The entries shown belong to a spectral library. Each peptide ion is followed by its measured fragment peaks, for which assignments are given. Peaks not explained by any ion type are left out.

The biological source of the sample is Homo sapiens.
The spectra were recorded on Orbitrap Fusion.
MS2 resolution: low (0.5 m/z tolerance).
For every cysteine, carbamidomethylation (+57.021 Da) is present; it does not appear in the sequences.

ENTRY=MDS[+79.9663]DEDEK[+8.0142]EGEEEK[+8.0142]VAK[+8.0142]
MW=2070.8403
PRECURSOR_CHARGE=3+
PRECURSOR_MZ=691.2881
#mz	Relative	assignment
219.0	43	a2
226.1	90	y2
247.0	51	b2
461.3	49	y4
650.5	62	y11^2+
658.1	65	b5
675.1	62	b6-H3PO4
707.6	92	y12^2+
830.2	59	y14^2+
864.6	100	y15-H3PO4^2+
905.5	77	y8
1034.4	77	y9
END
Confidence: near certain

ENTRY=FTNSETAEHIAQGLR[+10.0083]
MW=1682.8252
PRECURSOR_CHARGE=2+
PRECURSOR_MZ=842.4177
#mz	Relative	assignment
185.2	40	y1
221.1	32	a2
231.1	19	b2-H2O
249.2	23	b2
355.3	30	y3
483.3	28	y4
553.4	27	y10^2+
554.4	80	y5
555.3	28	y5 13C
561.2	21	b5-H2O
667.4	54	y6
718.6	39	y13^2+
804.5	95	y7
805.5	28	y7 13C
833.6	61	precursor-H2O^2+
933.5	70	y8
934.4	35	y8 13C
989.5	17	a9
1004.5	79	y9
1005.5	34	y9 13C
1017.4	23	b9
1105.6	100	y10
1106.6	51	y10 13C
1234.6	43	y11
1235.6	26	y11 13C
1321.6	38	y12
1322.6	27	y12 13C
1435.6	27	y13
END
Confidence: near certain

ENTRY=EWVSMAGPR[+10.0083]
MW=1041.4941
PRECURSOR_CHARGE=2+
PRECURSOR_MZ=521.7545
#mz	Relative	assignment
102.0	3	a1
104.1	4	imm M
159.1	10	imm W
167.1	4	y1-H2O
185.1	8	y1
264.1	13	y2-H2O
282.1	5	y2
288.1	29	a2
298.1	23	b2-H2O
316.1	13	b2
321.2	14	y3-H2O
339.2	19	y3
392.2	8	y4-H2O
397.2	5	b3-H2O
410.2	32	y4
411.3	5	y4 13C
484.2	5	b4-H2O
541.2	21	y5
542.1	6	y5 13C
610.3	4	y6-H2O
628.3	100	y6
629.3	29	y6 13C
709.2	6	y7-H2O
727.4	65	y7
728.3	20	y7 13C
END
Confidence: near certain

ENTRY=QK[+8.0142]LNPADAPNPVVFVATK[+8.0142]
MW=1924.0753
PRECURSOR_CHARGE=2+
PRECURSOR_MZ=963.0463
#mz	Relative	assignment
155.1	33	y1
247.1	71	b2-H2O
256.2	45	y2
327.2	46	y3
360.2	32	b3-H2O
361.2	33	b3-NH3
378.2	53	b3
408.2	27	y4-H2O
426.2	42	y4
474.3	35	b4-H2O
475.3	54	b4-NH3
492.4	38	b4
573.4	71	y5
672.5	50	y6
758.3	30	b7-NH3
868.5	46	y8
869.5	32	y8 13C
1079.6	91	y10
1080.6	64	y10 13C
1150.6	59	y11
1265.7	28	y12
1433.7	100	y14
1434.7	86	y14 13C
END
Confidence: near certain